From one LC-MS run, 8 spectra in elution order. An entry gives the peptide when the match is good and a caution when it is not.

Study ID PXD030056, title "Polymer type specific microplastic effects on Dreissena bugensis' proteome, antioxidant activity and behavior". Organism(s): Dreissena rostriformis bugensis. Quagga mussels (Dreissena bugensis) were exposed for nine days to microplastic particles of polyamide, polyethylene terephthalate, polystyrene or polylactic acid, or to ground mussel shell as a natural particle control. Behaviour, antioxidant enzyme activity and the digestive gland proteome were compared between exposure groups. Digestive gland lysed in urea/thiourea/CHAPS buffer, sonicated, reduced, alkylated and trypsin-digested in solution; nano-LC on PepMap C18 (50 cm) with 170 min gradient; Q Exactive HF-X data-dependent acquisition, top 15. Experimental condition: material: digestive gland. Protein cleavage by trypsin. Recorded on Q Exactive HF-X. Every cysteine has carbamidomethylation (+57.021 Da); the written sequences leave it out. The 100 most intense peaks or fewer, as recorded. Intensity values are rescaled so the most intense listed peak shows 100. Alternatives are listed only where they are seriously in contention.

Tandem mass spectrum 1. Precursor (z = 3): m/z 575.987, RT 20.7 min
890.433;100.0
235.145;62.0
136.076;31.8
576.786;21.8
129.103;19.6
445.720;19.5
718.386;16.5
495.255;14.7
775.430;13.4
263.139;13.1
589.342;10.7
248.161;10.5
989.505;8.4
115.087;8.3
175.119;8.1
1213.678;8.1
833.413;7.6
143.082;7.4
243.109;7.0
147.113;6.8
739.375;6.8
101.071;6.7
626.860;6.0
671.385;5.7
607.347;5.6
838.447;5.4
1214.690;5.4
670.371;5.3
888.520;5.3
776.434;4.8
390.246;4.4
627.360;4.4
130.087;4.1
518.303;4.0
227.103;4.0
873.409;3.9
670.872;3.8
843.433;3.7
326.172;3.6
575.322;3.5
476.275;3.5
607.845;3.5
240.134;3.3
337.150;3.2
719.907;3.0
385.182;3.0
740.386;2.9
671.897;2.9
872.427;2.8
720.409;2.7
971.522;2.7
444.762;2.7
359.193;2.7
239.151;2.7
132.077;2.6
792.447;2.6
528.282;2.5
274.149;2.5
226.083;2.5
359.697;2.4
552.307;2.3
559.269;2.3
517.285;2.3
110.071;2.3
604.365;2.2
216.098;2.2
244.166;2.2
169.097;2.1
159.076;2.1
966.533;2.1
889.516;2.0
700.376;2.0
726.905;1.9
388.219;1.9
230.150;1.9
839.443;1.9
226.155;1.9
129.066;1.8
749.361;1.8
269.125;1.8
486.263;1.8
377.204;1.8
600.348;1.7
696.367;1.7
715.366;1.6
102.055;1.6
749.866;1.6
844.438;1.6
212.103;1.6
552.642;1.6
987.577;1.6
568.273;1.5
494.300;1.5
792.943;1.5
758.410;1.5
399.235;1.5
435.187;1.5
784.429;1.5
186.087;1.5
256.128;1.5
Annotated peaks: nothing assigned
Best match: unknown

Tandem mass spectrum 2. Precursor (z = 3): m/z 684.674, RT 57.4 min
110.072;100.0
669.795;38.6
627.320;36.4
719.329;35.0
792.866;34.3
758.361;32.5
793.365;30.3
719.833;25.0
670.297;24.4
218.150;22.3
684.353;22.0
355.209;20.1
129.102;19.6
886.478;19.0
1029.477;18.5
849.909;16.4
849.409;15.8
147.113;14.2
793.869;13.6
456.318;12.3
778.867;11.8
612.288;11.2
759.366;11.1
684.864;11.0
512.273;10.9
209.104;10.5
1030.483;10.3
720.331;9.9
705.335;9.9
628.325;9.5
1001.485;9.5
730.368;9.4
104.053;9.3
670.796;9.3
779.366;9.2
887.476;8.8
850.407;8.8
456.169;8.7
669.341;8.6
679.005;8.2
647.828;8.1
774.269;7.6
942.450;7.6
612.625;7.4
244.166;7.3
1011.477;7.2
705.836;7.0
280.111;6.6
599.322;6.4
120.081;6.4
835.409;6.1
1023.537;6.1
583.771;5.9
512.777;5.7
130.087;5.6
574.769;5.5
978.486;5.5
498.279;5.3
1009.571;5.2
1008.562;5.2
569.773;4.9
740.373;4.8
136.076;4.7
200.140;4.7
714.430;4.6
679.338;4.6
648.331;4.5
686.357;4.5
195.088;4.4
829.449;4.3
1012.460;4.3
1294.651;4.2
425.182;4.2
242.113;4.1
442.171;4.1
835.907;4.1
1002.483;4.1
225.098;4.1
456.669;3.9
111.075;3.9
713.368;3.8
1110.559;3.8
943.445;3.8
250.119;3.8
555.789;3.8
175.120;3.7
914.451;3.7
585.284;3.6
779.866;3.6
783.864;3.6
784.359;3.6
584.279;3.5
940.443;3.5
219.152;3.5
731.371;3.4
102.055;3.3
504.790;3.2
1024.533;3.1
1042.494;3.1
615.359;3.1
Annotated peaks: nothing assigned
Best match: no reliable match

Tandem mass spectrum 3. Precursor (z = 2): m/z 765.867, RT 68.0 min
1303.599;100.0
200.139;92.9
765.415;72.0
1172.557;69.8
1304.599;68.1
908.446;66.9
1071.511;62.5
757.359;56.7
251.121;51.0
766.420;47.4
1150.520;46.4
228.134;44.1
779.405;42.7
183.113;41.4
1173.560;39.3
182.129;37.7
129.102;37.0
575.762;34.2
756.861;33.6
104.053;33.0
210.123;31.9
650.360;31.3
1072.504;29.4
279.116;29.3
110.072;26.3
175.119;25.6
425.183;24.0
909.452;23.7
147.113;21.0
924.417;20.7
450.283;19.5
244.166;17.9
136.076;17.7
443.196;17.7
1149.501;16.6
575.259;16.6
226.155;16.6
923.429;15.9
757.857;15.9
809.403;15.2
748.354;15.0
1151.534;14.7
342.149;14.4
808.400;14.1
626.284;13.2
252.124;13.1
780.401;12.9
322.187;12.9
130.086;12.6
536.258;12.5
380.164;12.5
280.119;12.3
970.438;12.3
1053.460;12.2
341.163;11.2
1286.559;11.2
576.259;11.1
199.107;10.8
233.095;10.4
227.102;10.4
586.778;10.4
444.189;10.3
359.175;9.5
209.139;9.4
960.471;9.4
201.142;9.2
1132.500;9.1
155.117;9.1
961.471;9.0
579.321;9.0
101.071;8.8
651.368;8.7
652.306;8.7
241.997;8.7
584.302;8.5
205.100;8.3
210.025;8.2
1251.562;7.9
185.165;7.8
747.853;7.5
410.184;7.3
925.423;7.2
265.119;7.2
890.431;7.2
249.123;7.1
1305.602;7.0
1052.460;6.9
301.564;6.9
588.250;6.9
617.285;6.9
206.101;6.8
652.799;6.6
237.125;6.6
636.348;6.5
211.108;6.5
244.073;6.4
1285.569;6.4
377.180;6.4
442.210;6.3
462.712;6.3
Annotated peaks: 175.119: y1, 322.187: y2, 450.283: y3, 579.321: y4, 650.360: y5, 779.405: y6, 908.446: y7, 1071.511: y8, 536.258: y8(2+), 1172.557: y9, 586.778: y9(2+), 1303.599: y10, 652.306: y10(2+), 228.134: b2, 359.175: b3, 890.431: y7-H2O, 210.123: b2-H2O, 211.108: b2-NH3, 341.163: b3-H2O, 342.149: b3-NH3, 442.210: b4-H2O, 443.196: b4-NH3, 101.071: a1, 200.139: a2, 756.861: prec-H2O(2+), 757.359: prec-NH3(2+), 205.100: int(MT-CO), 233.095: int(MT), 237.125: int(TY-CO), 265.119: int(TY), 104.053: immonium M, 136.076: immonium Y, 201.142: a2 M+1, 651.368: y5 M+1, 757.857: prec-NH3(2+) M+1, 780.401: y6 M+1, 909.452: y7 M+1, 1173.560: y9 M+1, 1304.599: y10 M+1, 1305.602: y10 M+2
Best match: QVMTYEEAEKFR (0.99)

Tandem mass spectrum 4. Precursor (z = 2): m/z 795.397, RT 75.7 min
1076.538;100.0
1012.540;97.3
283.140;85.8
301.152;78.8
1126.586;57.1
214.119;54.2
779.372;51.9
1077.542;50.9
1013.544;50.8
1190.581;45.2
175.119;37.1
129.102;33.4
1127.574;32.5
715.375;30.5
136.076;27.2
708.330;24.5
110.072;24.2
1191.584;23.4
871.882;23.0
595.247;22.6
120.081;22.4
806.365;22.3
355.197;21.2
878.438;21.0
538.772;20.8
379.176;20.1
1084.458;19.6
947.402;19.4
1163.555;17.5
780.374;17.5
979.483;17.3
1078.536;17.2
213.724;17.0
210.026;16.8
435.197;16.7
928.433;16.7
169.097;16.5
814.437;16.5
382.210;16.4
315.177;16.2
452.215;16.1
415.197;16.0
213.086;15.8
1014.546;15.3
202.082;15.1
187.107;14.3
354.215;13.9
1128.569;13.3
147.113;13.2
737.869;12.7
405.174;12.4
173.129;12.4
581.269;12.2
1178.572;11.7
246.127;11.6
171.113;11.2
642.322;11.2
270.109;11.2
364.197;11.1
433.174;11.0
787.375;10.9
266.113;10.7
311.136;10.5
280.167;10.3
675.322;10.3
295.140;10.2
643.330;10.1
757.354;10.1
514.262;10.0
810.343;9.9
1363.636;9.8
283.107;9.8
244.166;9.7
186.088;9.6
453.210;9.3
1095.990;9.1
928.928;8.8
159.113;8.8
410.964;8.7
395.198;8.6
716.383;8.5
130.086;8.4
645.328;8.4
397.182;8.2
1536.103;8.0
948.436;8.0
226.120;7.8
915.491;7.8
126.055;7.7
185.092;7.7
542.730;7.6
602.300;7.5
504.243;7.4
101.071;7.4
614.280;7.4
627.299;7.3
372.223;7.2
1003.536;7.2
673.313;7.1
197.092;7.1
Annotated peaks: 147.113: y1, 595.247: y5, 708.330: y6, 779.372: y7, 878.438: y8, 979.483: y9, 1076.538: y10, 538.772: y10(2+), 1190.581: y11, 645.328: y12(2+), 214.119: b2, 301.152: b3, 514.262: b5, 129.102: y1-H2O, 130.086: y1-NH3, 187.107: y2-NH3, 814.437: y8-CH4SO, 915.491: y9-CH4SO, 1012.540: y10-CH4SO, 1126.586: y11-CH4SO, 197.092: b2-NH3, 283.140: b3-H2O, 382.210: b4-H2O, 415.197: int(NSVN), 780.374: y7 M+1, 1013.544: y10-CH4SO M+1, 1014.546: y10-CH4SO M+2, 1077.542: y10 M+1, 1078.536: y10 M+2, 1191.584: y11 M+1
Best match: VNSVNPTVALT(+27.99)DM(+15.99)GK (0.85)

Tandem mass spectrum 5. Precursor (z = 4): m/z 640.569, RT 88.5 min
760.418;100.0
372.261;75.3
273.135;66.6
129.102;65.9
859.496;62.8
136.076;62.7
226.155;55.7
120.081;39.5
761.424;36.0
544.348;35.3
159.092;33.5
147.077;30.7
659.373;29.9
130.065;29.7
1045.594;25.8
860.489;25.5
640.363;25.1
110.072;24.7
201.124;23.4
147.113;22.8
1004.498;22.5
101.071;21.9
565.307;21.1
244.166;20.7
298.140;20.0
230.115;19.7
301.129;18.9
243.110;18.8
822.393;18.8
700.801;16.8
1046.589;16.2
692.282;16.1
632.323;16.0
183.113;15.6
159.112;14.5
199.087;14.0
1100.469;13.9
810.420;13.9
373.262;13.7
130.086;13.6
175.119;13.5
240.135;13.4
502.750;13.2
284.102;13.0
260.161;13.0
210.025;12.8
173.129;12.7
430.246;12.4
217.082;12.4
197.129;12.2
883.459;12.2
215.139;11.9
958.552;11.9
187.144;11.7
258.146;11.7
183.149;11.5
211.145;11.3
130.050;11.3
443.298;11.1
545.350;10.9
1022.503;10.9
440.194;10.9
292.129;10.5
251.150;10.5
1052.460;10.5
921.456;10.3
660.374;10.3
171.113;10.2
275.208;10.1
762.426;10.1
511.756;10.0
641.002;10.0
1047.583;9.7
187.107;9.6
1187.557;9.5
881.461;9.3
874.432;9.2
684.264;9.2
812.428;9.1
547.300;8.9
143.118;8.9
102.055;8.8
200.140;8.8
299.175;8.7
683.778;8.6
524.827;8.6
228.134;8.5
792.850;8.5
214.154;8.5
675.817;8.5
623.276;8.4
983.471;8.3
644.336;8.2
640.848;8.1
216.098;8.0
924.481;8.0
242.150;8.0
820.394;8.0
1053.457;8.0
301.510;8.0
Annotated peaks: 147.113: y1, 275.208: y2, 372.261: y3, 443.298: y4, 544.348: y5, 659.373: y6, 760.418: y7, 859.496: y8, 430.246: y8(2+), 958.552: y9, 1045.594: y10, 301.129: b2, 1052.460: b8, 700.801: b11(2+), 129.102: y1-H2O, 130.086: y1-NH3, 284.102: b2-NH3, 692.282: b11-NH3(2+), 273.135: a2, 240.135: int(GLS-H2O), 258.146: int(GLS), 101.071: immonium Q, 102.055: immonium E, 110.072: immonium H, 136.076: immonium Y, 159.092: immonium W, 373.262: y3 M+1, 545.350: y5 M+1, 660.374: y6 M+1, 761.424: y7 M+1, 762.426: y7 M+2, 1046.589: y10 M+1, 1053.457: b8 M+1
Best match: NWEEIHDQYQGLSVVTDTAPKK isolated at M+1 (0.98)

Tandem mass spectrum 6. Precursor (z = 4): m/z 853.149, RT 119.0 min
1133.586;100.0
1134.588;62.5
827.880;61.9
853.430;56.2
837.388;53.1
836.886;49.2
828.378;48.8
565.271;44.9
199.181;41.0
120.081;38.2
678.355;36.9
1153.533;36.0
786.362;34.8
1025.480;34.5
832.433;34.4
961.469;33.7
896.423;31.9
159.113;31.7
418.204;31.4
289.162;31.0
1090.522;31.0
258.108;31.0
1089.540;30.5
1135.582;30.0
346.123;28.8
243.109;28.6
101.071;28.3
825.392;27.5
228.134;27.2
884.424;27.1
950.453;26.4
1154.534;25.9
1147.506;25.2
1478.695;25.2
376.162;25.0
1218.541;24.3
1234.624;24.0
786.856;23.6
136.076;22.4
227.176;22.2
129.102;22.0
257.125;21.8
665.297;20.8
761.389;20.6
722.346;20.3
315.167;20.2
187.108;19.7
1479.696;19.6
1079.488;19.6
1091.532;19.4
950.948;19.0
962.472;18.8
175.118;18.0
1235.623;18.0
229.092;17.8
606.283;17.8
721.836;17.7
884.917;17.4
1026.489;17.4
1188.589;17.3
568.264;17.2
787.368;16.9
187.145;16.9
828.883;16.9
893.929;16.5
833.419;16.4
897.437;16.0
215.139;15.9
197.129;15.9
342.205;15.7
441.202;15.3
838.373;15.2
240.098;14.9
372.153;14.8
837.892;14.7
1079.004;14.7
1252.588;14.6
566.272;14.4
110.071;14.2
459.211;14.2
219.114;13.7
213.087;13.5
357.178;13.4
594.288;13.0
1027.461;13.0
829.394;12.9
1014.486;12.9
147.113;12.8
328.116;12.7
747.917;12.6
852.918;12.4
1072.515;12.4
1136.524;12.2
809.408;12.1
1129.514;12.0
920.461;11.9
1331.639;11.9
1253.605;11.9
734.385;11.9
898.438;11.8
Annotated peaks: 175.118: y1, 289.162: y2, 418.204: y3, 565.271: y4, 678.355: y5, 825.392: y6, 896.423: y7, 1025.480: y8, 1153.533: y9, 1252.588: y10, 187.108: b2, 315.167: b3, 606.283: b5, 734.385: b6, 665.297: b11(2+), 721.836: b12(2+), 786.362: b13(2+), 836.886: b14(2+), 950.453: b16(2+), 1014.486: b17(2+), 1079.004: b18(2+), 761.389: y6-CH4SO, 832.433: y7-CH4SO, 961.469: y8-CH4SO, 1089.540: y9-CH4SO, 1136.524: y9-NH3, 568.264: y9-H2O(2+), 827.880: b14-H2O(2+), 884.424: b15-H2O(2+), 159.113: a2, 357.178: int(QEV), 372.153: int(NQE), 459.211: int(DLET), 101.071: immonium Q, 110.071: immonium H, 120.081: immonium F, 136.076: immonium Y, 566.272: y4 M+1, 786.856: b13(2+) M+1, 828.378: b14-H2O(2+) M+1, 828.883: b14-H2O(2+) M+2, 837.388: b14(2+) M+1, 837.892: b14(2+) M+2, 950.948: b16(2+) M+1, 962.472: y8-CH4SO M+1, 1026.489: y8 M+1, 1154.534: y9 M+1
Best match: SVQQYKPHMDDLETINQEVQEAM(+15.99)IFENR isolated at M+1 (0.90); SVQQYKPHMDDLETIN(+0.98)QEVQEAM(+15.99)IFENR (0.05)
Deamidation and a 13C precursor both add about 1 Da.

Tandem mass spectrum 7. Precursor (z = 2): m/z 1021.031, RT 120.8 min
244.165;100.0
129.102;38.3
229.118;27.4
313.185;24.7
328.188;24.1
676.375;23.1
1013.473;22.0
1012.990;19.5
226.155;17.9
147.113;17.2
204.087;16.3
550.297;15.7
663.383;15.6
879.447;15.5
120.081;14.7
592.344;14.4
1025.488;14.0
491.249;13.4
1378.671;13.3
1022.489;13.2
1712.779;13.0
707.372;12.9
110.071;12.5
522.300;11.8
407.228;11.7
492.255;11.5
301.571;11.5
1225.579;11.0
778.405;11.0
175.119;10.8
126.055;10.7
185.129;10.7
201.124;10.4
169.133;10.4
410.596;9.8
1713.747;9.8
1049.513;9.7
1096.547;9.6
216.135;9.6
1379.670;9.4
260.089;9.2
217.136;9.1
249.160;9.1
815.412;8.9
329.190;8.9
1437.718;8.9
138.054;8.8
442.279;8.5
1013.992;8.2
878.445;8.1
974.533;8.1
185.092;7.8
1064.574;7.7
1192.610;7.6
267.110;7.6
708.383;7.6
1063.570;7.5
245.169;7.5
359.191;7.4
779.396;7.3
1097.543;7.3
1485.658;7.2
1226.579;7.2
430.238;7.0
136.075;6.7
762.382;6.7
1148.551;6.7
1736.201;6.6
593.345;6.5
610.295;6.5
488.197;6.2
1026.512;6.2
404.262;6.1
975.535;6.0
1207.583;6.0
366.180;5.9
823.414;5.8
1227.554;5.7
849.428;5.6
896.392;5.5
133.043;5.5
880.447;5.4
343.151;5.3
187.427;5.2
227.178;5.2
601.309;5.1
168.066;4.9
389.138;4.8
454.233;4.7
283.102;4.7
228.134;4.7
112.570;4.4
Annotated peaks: 147.113: y1, 244.165: y2, 359.191: y3, 601.309: y5, 849.428: y7, 1049.513: y9, 1378.671: y12, 550.297: b5, 663.383: b6, 778.405: b7, 879.447: b8, 1063.570: b10, 1192.610: b11, 129.102: y1-H2O, 226.155: y2-H2O, 974.533: b9-H2O, 522.300: a5, 491.249: int(TFEI), 110.071: immonium H, 120.081: immonium F, 245.169: y2 M+1, 880.447: b8 M+1, 975.535: b9-H2O M+1, 1064.574: b10 M+1, 1379.670: y12 M+1
Best match: VAVE(+14.02)HLDTIAETFEIDPK (0.70)

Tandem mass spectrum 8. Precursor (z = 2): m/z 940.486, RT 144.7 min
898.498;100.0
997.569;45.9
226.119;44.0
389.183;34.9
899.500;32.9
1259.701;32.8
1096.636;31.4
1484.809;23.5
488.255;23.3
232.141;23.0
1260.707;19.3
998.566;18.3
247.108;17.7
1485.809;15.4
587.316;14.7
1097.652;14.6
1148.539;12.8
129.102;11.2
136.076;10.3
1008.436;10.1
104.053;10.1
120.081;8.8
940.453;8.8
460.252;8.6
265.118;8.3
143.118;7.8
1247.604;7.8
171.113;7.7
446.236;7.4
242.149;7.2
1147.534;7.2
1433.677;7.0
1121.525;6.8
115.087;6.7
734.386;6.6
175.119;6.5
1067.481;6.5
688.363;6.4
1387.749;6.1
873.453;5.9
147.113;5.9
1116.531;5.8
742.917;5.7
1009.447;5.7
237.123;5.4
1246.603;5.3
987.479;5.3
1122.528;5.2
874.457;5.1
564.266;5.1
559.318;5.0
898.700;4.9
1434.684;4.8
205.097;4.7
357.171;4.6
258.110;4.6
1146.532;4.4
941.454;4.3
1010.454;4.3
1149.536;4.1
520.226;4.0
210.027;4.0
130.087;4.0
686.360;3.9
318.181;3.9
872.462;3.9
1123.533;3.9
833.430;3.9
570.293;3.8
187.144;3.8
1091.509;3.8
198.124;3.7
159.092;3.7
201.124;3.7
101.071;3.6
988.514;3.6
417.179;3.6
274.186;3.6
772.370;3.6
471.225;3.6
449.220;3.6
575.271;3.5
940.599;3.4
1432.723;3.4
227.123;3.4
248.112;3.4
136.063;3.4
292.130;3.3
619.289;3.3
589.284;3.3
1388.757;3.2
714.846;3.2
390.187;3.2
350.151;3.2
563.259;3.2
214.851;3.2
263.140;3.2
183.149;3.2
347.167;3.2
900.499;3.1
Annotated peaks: nothing assigned
Best match: unknown